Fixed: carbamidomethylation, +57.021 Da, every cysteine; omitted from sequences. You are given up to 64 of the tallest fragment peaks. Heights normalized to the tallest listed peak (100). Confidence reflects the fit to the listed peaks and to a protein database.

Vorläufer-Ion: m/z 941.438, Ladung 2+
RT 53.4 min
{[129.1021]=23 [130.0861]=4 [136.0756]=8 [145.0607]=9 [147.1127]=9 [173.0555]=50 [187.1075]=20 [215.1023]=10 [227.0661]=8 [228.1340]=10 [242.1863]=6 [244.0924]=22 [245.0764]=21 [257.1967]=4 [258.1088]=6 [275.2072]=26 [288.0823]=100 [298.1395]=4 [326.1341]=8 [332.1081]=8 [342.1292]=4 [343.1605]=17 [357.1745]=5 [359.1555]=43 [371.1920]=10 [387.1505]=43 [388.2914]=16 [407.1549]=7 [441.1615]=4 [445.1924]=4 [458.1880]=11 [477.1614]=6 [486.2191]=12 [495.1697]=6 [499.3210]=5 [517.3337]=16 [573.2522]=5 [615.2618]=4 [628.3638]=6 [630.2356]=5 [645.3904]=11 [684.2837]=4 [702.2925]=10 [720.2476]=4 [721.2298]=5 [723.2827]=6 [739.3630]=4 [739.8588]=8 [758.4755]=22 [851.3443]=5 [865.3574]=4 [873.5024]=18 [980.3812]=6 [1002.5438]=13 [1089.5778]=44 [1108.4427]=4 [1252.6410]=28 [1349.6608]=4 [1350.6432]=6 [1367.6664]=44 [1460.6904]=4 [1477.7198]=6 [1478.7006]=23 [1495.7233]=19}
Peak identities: [(288.0823, "b2"), (173.0555, "b1"), (1089.5778, "y9"), (1367.6664, "y11"), (387.1505, "b3"), (359.1555, "a3"), (1252.6410, "y10"), (275.2072, "y2"), (129.1021, "y1-H2O"), (1478.7006, "y12-NH3"), (758.4755, "y6"), (244.0924, "int QD"), (245.0764, "int ED"), (187.1075, "int DV-CO"), (1495.7233, "y12"), (873.5024, "y7"), (343.1605, "int DVQ"), (517.3337, "y4"), (388.2914, "y3"), (1002.5438, "y8"), (486.2191, "int EDLQ"), (645.3904, "y5"), (458.1880, "int DVQD"), (228.1340, "int VQ"), (215.1023, "int DV"), (371.1920, "int LQE"), (147.1127, "y1"), (145.0607, "a1"), (227.0661, "int ED-H2O"), (739.8588, "y12-NH3²⁺"), (332.1081, "int SED"), (136.0756, "Imm-Y"), (407.1549, "int QDY"), (258.1088, "int QE"), (1350.6432, "y11-NH3"), (242.1863, "int IK"), (1477.7198, "y12-H2O"), (628.3638, "y5-NH3"), (495.1697, "int DYSE"), (499.3210, "y4-H2O"), (357.1745, "int DLQ"), (630.2356, "b5"), (130.0861, "y1-NH3"), (1349.6608, "y11-H2O"), (739.3630, "y12-H2O²⁺"), (445.1924, "int SEDL"), (257.1967, "y2-H2O")]
Top candidate: [+43.0058]-EDVQDYSEDLQEIKK
Estimated confidence: firm
Modifications: carbamylation on the N-terminus; Share of listed intensity explained: 90%; Protein: Mitochondrial proton/calcium exchanger protein (LETM1, O95202); Species: Homo sapiens; Neutral mass: 1880.861 Da; Order not fixed by the main ion series: none

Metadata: Origin (species): Homo sapiens. The sample: clinical group: histologically normal; time: adult; material: CD4+ T cells; extract: basic reversed-phase peptide fractionation; method: basic reversed-phase fractionation, LTQ Orbitrap Elite; fraction: 05. Enzyme used for proteolysis: trypsin. Which fragmentation method? HCD.